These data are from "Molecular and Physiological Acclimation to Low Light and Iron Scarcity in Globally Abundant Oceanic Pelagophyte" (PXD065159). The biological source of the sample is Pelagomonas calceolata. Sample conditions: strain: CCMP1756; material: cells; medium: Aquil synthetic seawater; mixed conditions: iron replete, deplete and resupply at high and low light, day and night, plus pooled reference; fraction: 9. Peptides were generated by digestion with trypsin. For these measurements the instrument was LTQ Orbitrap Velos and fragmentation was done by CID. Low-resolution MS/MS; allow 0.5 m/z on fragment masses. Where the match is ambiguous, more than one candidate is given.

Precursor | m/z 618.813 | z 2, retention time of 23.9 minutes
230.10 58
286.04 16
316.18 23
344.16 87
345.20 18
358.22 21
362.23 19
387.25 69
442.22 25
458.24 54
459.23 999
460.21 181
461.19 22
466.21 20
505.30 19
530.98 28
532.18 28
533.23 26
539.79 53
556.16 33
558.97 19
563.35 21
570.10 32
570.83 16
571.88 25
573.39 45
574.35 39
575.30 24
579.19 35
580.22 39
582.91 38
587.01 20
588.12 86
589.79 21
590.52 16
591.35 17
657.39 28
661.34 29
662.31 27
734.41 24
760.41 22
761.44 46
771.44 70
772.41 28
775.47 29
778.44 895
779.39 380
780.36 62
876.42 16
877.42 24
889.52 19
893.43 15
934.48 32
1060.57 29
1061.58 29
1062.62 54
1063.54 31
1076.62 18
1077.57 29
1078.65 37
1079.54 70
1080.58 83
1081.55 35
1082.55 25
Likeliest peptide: [+229.1629]-NDPTNYQR (99%)
Calculated mass: 1235.6098 Da
Backbone bonds with an ion: 7 of 7
Source protein: Transmembrane 9 superfamily member (PECAL_4P16860, A0A8J2WZ90)
Taxon: Pelagomonas calceolata
Order not fixed by the main ion series: none
Peak identities:
a1+	316.18
b1+	344.16
b2-NH3+	442.22
b2+	459.23
b2+ isotope	460.21
y3+	466.21
b3+	556.16
y4+	580.22
b4+	657.39
y6-H2O+	760.41
y6-NH3+	761.44
b5+	771.44
b5+ isotope	772.41
y6+	778.44
y6+ isotope	779.39
b6+	934.48
b7+	1062.62
b7+ isotope	1063.54